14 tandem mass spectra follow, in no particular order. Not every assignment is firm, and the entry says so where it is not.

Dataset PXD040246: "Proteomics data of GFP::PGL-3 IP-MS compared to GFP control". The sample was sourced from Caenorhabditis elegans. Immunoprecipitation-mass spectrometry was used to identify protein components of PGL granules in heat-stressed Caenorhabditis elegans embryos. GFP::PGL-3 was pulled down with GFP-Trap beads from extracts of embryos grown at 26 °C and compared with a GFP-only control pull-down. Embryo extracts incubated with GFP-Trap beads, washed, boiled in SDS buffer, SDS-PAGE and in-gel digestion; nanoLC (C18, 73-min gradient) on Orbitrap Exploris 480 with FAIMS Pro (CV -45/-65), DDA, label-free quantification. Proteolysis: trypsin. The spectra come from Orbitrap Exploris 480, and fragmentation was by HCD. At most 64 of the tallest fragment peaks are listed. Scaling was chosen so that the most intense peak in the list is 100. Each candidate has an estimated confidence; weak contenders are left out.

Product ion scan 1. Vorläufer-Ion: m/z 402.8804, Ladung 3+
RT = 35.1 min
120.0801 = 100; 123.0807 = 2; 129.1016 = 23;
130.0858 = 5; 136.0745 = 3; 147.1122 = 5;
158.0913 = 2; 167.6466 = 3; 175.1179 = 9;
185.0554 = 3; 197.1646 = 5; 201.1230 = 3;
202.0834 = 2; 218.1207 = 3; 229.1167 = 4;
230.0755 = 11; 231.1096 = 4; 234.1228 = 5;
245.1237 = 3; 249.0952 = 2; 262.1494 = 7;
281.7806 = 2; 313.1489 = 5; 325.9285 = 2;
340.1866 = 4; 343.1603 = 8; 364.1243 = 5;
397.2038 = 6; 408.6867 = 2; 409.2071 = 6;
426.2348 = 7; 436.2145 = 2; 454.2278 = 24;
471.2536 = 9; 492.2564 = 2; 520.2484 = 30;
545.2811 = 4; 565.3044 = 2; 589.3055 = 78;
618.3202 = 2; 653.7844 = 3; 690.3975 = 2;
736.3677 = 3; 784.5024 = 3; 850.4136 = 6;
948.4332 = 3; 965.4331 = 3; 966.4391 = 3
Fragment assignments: [(175.1179, "y1"), (262.1494, "y2"), (492.2564, "y4"), (589.3055, "y5"), (736.3677, "y6"), (850.4136, "y7"), (965.4331, "y8"), (471.2536, "b4"), (618.3202, "b5"), (158.0913, "y1-NH3"), (245.1237, "y2-NH3"), (340.1866, "b3-NH3"), (454.2278, "b4-NH3"), (397.2038, "precursor-NH3+++"), (201.1230, "internal LD-CO"), (229.1167, "internal LD"), (230.0755, "internal DN"), (231.1096, "internal T[Dehydrated]F"), (343.1603, "internal LDN"), (120.0801, "imm. F"), (966.4391, "y8 13C")]
Top hit: KLDNFPT[Dehydrated]FSR (0.85); alternatively another sequence or form (0.15)
Mass error: +0.1 ppm
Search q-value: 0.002
Protein: Probable U2 small nuclear ribonucleoprotein A' (mog-2, Q9BLB6)

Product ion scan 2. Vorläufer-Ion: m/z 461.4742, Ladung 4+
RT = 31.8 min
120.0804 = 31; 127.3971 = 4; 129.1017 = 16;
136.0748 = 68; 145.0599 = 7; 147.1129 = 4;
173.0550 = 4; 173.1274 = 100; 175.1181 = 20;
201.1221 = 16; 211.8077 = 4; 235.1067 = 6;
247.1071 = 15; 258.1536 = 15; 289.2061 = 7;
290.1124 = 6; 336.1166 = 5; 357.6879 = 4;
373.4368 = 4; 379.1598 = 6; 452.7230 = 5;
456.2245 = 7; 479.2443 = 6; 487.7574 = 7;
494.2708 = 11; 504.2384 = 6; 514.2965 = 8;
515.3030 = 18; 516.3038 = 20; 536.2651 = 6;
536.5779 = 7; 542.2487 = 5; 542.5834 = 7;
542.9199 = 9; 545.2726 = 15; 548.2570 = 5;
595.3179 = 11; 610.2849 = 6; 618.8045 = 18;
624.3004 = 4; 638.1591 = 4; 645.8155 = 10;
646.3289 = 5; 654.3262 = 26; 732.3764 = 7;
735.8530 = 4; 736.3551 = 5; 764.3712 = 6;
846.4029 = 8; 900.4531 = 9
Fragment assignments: [(175.1181, "y1"), (494.2708, "y4"), (595.3179, "y5"), (732.3764, "y6"), (487.7574, "y8++"), (545.2726, "y9++"), (618.8045, "y10++"), (654.3262, "y11++"), (735.8530, "y12++"), (764.3712, "y13++"), (548.2570, "y14+++"), (201.1221, "b2"), (357.6879, "y6-H2O++"), (479.2443, "y8-NH3++"), (536.2651, "y9-H2O++"), (645.8155, "y11-NH3++"), (173.1274, "a2"), (145.0599, "internal N[Deamidated]G-CO"), (173.0550, "internal N[Deamidated]G"), (235.1067, "internal YA"), (336.1166, "internal N[Deamidated]GY"), (120.0804, "imm. F"), (136.0748, "imm. Y"), (736.3551, "y12++ 13C")]
Top hit: SLN[Deamidated]GYAFDKNHTFTAR (0.90)
Mass error: -1.1 ppm
Protein: Eukaryotic translation initiation factor 3 subunit B (eif-3.B, Q9XWI6)

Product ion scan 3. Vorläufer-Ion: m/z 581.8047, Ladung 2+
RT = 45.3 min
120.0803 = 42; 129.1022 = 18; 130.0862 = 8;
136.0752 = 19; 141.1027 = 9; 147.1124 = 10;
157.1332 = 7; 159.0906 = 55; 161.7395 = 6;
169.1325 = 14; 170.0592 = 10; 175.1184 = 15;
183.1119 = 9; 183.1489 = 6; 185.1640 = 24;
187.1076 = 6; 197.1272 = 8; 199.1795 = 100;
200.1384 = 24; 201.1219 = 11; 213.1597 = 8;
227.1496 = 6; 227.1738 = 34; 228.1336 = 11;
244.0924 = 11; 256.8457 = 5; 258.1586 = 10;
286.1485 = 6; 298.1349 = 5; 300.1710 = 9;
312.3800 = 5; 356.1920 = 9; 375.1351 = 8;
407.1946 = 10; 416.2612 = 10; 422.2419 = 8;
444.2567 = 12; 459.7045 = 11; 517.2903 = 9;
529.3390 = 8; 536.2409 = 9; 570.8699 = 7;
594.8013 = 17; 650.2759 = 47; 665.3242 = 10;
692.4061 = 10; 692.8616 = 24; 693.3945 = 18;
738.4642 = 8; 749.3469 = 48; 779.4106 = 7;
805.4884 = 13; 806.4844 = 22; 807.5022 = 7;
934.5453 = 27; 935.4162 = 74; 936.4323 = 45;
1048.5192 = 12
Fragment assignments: [(147.1124, "y1"), (407.1946, "y3"), (536.2409, "y4"), (650.2759, "y5"), (749.3469, "y6"), (935.4162, "y7"), (1048.5192, "y8"), (227.1738, "b2"), (129.1022, "y1-H2O"), (130.0862, "y1-NH3"), (459.7045, "y7-NH3++"), (199.1795, "a2"), (244.0924, "internal NE"), (300.1710, "internal LW"), (375.1351, "internal NEM"), (159.0906, "imm. W")]
Top hit: LLWVNEMEK as its M+1 isotope (0.99)
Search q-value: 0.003
Protein: RNA helicase (vbh-1, Q65XX1)

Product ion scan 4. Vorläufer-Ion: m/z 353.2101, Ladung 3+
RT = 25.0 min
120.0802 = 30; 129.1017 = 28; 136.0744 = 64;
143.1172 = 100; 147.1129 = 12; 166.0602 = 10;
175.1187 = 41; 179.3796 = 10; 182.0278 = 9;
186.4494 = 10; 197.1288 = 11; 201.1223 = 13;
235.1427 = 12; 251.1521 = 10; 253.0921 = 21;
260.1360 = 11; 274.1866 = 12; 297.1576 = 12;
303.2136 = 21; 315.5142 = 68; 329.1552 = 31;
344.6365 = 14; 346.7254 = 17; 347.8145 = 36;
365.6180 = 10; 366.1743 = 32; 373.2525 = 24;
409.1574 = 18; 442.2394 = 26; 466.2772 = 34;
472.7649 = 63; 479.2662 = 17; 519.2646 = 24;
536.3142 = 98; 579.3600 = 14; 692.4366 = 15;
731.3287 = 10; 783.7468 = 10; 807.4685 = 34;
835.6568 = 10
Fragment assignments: [(175.1187, "y1"), (303.2136, "y2"), (466.2772, "y3"), (579.3600, "y4"), (692.4366, "y5"), (346.7254, "y5++"), (807.4685, "y6"), (472.7649, "y7++"), (315.5142, "y7+++"), (251.1521, "b2"), (366.1743, "b3"), (479.2662, "b4"), (136.0744, "imm. Y")]
Top hit: IHDLLYKR (0.99)
Mass error: +0.4 ppm
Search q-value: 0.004
Protein: Large ribosomal subunit protein uL30 (rpl-7, O01802)
Termini: one end was not made by the enzyme

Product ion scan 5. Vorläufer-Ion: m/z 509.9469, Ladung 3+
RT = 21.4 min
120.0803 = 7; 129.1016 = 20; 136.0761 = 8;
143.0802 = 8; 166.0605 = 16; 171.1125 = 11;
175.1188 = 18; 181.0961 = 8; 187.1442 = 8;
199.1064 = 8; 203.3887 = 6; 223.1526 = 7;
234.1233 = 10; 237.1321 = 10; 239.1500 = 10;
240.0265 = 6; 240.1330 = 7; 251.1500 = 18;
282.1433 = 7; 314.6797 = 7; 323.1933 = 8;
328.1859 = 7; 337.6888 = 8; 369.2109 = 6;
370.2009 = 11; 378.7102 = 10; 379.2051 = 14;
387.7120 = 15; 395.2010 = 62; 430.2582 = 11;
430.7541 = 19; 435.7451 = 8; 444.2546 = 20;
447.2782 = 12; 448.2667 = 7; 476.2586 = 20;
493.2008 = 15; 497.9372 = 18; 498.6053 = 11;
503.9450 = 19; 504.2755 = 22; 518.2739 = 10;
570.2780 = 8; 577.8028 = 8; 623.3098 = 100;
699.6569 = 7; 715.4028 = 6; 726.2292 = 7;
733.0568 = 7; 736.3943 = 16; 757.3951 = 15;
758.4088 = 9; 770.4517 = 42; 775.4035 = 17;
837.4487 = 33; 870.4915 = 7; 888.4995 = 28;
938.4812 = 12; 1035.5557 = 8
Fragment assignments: [(175.1188, "y1"), (395.2010, "y3"), (623.3098, "y5"), (736.3943, "y6"), (837.4487, "y7"), (938.4812, "y8"), (1035.5557, "y9"), (518.2739, "y9++"), (493.2008, "y4-NH3"), (577.8028, "y10-H2O++"), (239.1500, "b2-H2O"), (240.1330, "b2-NH3"), (120.0803, "b2-H2O++"), (476.2586, "b4-NH3"), (337.6888, "b6-NH3++"), (775.4035, "b7-NH3"), (387.7120, "b7-H2O++"), (888.4995, "b8-NH3"), (444.2546, "b8-H2O++"), (503.9450, "precursor-H2O+++"), (504.2755, "precursor-NH3+++"), (171.1125, "internal PT-CO"), (181.0961, "internal PT-H2O"), (199.1064, "internal PT"), (237.1321, "internal VH"), (136.0761, "imm. Y")]
Top hit: QKVHPTTIIN[Deamidated]GYR (0.99)
Mass error: -1.1 ppm
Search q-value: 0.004
Protein: T-complex protein 1 subunit alpha (cct-1, P41988)

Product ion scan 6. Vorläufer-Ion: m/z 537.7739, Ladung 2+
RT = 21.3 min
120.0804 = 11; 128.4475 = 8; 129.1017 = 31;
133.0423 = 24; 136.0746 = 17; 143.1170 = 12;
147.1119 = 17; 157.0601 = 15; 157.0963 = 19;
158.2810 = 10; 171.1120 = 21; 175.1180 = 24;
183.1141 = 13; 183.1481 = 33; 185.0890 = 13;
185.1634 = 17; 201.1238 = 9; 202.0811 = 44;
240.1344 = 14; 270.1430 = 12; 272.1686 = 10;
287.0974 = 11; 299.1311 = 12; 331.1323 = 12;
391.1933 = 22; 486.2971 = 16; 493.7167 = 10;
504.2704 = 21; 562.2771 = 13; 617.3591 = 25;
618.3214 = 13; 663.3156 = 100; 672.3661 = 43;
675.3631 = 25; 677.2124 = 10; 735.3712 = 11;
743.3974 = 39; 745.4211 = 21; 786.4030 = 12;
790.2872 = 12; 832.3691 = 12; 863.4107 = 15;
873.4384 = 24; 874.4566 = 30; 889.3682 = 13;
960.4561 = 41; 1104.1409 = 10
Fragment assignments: [(175.1180, "y1"), (272.1686, "y2"), (486.2971, "y4"), (672.3661, "y6"), (743.3974, "y7"), (960.4561, "y9"), (171.1120, "b2"), (143.1170, "a2"), (133.0423, "imm. C(cam)")]
Top hit: IGC[Carbamidomethyl]AGEITPR as its M+1 isotope (0.99)
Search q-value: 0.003
Protein: Actin-related protein 10 (arp-11, Q9GYR2)

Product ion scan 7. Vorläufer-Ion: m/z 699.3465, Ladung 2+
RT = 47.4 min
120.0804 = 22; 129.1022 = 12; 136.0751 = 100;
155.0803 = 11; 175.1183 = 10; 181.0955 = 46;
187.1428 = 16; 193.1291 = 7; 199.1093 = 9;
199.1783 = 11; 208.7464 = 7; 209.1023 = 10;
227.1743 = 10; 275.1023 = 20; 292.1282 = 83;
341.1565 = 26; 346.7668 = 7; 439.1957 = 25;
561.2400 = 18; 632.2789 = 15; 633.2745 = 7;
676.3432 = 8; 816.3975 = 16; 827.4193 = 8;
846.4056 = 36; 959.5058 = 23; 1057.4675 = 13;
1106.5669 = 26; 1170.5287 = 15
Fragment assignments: [(341.1565, "y3"), (561.2400, "y5"), (632.2789, "y6"), (846.4056, "y8"), (959.5058, "y9"), (1106.5669, "y10"), (292.1282, "b2"), (439.1957, "b3"), (275.1023, "b2-NH3"), (209.1023, "internal HA"), (120.0804, "imm. F"), (136.0751, "imm. Y")]
Top hit: YQFITLAGYHAN (0.99)
Mass error: +0.6 ppm
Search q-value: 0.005
Protein: Bifunctional glyoxylate cycle protein (icl-1, Q10663)
Termini: one end was not made by the enzyme

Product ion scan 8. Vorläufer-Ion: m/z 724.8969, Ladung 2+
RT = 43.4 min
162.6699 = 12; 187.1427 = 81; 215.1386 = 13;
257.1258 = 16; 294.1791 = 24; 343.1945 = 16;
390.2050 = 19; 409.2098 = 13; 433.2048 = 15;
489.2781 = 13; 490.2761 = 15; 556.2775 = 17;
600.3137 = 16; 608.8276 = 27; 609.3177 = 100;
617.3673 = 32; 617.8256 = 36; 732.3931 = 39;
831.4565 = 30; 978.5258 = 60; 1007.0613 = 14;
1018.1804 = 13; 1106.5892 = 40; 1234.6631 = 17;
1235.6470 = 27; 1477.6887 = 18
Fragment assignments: [(390.2050, "y3"), (489.2781, "y4"), (617.3673, "y5"), (732.3931, "y6"), (831.4565, "y7"), (978.5258, "y8"), (1106.5892, "y9"), (1234.6631, "y10"), (617.8256, "y10++"), (215.1386, "b2"), (343.1945, "b3"), (608.8276, "y10-H2O++"), (609.3177, "y10-NH3++"), (600.3137, "b5-H2O"), (187.1427, "a2")]
Top hit: TIQQFVDKVQSR (0.99)
Mass error: +0.6 ppm
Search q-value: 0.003
Protein: Vitellogenin-6 (vit-6, P18948)
Termini: one end was not made by the enzyme

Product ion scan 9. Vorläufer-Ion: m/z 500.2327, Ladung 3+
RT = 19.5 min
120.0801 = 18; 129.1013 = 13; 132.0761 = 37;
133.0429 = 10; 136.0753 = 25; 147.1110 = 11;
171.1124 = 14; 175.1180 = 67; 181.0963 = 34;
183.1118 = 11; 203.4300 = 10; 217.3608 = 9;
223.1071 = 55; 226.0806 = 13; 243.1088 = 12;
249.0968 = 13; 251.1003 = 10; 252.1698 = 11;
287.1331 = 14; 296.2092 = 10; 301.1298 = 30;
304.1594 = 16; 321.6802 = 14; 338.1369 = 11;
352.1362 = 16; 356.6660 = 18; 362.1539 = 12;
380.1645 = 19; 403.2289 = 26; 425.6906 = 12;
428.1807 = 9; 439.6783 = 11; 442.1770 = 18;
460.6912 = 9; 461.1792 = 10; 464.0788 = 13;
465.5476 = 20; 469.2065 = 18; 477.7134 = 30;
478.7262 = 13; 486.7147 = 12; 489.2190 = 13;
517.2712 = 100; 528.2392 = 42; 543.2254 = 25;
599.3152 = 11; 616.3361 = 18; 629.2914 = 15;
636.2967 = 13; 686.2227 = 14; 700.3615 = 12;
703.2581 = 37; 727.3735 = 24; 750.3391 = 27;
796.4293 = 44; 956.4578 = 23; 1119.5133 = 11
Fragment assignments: [(175.1180, "y1"), (304.1594, "y2"), (403.2289, "y3"), (517.2712, "y4"), (616.3361, "y5"), (796.4293, "y7"), (956.4578, "y8"), (478.7262, "y8++"), (1119.5133, "y9"), (243.1088, "b2"), (380.1645, "b3"), (543.2254, "b4"), (703.2581, "b5"), (352.1362, "b5++"), (442.1770, "b7++"), (287.1331, "y2-NH3"), (599.3152, "y5-NH3"), (226.0806, "b2-NH3"), (362.1539, "b3-H2O"), (686.2227, "b5-NH3"), (181.0963, "internal PT[Dehydrated]"), (183.1118, "internal T[Dehydrated]V"), (301.1298, "internal HY"), (133.0429, "imm. C(cam)"), (136.0753, "imm. Y")]
Top hit: NQHYC[Carbamidomethyl]PT[Dehydrated]VNVER (0.85); alternatively another sequence or form (0.15)
Mass error: -1.3 ppm
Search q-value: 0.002
Protein: Large ribosomal subunit protein uL15 (rpl-27a, Q9BKU5)

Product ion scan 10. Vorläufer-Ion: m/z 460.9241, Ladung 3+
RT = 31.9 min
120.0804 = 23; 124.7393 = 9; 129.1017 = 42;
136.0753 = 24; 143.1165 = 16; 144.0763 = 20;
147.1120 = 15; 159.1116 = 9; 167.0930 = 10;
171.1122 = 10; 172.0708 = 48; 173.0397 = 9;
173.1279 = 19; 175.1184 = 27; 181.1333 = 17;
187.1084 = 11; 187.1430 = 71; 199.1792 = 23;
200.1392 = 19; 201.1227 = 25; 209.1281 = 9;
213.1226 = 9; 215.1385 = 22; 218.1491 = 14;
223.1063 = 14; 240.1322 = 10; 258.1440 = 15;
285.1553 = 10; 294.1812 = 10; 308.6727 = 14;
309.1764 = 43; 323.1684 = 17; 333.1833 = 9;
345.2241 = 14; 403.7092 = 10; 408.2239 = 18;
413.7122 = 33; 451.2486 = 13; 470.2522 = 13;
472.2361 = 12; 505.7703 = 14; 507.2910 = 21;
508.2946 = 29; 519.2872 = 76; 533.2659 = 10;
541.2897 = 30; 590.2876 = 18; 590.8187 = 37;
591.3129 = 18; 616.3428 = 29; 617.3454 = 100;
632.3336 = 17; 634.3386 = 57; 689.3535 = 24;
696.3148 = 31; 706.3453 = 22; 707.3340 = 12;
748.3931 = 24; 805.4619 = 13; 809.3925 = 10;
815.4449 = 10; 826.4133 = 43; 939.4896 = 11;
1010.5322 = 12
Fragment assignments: [(175.1184, "y1"), (590.2876, "y5"), (689.3535, "y6"), (826.4133, "y7"), (413.7122, "y7++"), (939.4896, "y8"), (470.2522, "y8++"), (1010.5322, "y9"), (505.7703, "y9++"), (541.2897, "y10++"), (590.8187, "y11++"), (634.3386, "y12++"), (201.1227, "b2"), (809.3925, "y7-NH3"), (173.1279, "a2"), (240.1322, "internal SVA-H2O"), (258.1440, "internal SVA")]
Top hit: ISVAALHVTE[Carbamidomethyl]GAR (0.40); alternatively ISVAALH[Carbamidomethyl]VTEGAR (0.35); alternatively another sequence or form (0.25)

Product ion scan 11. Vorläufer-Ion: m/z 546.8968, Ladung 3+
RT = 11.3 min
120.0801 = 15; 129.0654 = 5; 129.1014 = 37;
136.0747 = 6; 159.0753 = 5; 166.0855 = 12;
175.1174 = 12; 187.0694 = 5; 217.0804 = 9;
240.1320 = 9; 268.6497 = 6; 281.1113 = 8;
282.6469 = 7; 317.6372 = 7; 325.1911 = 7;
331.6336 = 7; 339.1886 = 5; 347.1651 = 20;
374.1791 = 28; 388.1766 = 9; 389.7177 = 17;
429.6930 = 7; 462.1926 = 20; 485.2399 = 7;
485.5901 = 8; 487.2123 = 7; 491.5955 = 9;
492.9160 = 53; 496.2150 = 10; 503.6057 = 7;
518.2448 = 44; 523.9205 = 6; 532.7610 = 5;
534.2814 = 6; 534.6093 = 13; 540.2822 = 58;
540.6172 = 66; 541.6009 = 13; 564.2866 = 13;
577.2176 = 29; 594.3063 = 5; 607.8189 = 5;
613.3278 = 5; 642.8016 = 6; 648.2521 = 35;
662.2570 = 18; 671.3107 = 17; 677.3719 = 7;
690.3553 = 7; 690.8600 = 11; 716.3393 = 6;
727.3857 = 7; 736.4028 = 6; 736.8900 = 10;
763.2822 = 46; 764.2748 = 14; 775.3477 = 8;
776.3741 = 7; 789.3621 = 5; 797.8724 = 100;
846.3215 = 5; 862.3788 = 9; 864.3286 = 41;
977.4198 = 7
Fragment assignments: [(175.1174, "y1"), (347.1651, "y3"), (462.1926, "y4"), (577.2176, "y5"), (648.2521, "y6"), (763.2822, "y7"), (864.3286, "y8"), (977.4198, "y9"), (217.0804, "b3++"), (662.2570, "b6"), (331.6336, "b6++"), (775.3477, "b7"), (388.1766, "b7++"), (496.2150, "b9++"), (846.3215, "y8-H2O"), (564.2866, "b6-H3PO4"), (282.6469, "b6-H3PO4++"), (677.3719, "b7-H3PO4"), (339.1886, "b7-H3PO4++"), (389.7177, "b8-H3PO4++"), (429.6930, "b8-H2O++"), (487.2123, "b9-H2O++")]
Top hit: HKS[Phospho]TGALTDADDGDR (0.60); alternatively HKST[Phospho]GALTDADDGDR (0.35)
Protein: WD repeat-containing protein fzy-1 (fzy-1, Q09373)

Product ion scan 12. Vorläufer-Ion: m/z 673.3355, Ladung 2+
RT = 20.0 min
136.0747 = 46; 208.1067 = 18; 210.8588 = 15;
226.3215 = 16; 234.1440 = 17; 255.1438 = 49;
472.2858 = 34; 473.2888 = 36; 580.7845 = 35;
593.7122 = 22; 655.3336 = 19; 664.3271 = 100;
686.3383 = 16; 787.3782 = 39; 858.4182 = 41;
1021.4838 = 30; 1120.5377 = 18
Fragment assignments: [(234.1440, "y2"), (686.3383, "y6"), (787.3782, "y7"), (858.4182, "y8"), (1021.4838, "y9"), (1120.5377, "y10"), (208.1067, "b2-H2O"), (664.3271, "precursor-H2O++"), (136.0747, "imm. Y")]
Top hit: QPVYATTSTYSK (0.99)
Mass error: +0.2 ppm
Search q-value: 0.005
Protein: Wings apart-like protein homolog 1 (wapl-1, H2L0H5)

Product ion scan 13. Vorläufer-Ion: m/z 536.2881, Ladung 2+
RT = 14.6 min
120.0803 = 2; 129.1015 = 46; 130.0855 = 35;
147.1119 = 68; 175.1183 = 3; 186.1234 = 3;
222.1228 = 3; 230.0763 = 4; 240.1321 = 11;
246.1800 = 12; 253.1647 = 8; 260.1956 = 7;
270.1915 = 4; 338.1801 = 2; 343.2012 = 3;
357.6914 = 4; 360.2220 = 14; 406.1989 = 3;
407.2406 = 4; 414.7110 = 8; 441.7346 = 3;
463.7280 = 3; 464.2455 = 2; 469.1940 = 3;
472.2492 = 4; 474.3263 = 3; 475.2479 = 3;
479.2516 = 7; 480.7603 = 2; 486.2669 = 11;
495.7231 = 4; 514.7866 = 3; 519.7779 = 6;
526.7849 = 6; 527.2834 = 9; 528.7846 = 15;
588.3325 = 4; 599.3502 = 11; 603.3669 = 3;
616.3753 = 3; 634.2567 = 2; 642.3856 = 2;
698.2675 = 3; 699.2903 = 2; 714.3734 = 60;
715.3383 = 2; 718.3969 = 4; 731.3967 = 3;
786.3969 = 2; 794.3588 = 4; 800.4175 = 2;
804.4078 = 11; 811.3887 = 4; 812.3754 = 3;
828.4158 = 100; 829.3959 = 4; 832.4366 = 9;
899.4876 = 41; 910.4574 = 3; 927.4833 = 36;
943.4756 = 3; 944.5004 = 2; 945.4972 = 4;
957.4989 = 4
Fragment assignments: [(147.1119, "y1"), (260.1956, "y2"), (474.3263, "y4"), (603.3669, "y5"), (718.3969, "y6"), (832.4366, "y7"), (240.1321, "b2"), (699.2903, "b6"), (812.3754, "b7"), (129.1015, "y1-H2O"), (130.0855, "y1-NH3"), (222.1228, "b2-H2O"), (794.3588, "b7-H2O"), (527.2834, "precursor-H2O++")]
Top hit: [Glu->pyro-Glu]-EKNDETLIK (0.45); alternatively another sequence or form (0.55)

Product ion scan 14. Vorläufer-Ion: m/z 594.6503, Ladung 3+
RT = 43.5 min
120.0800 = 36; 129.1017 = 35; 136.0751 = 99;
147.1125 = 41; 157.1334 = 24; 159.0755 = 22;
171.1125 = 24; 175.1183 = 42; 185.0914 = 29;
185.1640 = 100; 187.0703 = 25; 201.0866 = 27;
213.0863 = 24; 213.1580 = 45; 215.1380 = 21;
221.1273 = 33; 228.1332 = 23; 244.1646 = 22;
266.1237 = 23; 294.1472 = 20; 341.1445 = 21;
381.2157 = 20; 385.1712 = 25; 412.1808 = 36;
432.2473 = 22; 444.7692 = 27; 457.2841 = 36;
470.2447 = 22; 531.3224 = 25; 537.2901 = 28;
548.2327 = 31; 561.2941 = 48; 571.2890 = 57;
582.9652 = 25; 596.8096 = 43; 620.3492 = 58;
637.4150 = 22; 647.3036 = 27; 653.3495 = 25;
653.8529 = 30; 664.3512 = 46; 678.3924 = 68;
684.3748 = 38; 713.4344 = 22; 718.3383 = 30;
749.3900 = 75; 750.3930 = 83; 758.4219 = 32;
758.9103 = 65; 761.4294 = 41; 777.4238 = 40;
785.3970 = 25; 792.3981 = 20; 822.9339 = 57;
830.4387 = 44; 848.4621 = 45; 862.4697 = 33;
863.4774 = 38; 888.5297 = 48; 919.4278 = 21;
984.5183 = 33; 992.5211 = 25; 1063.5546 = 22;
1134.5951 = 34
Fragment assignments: [(175.1183, "y1"), (470.2447, "y4"), (571.2890, "y5"), (684.3748, "y6"), (984.5183, "y9"), (561.2941, "y10++"), (596.8096, "y11++"), (653.3495, "y12++"), (785.3970, "y14++"), (213.1580, "b2"), (185.1640, "a2"), (653.8529, "y12++ 13C")]
Top hit: VILC[Trioxidation]LAHSNVLTTHGR (0.90)
Mass error: +2.1 ppm
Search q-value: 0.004
Protein: tRNA (guanine-N(7)-)-methyltransferase non-catalytic subunit (wdr-4, Q23232)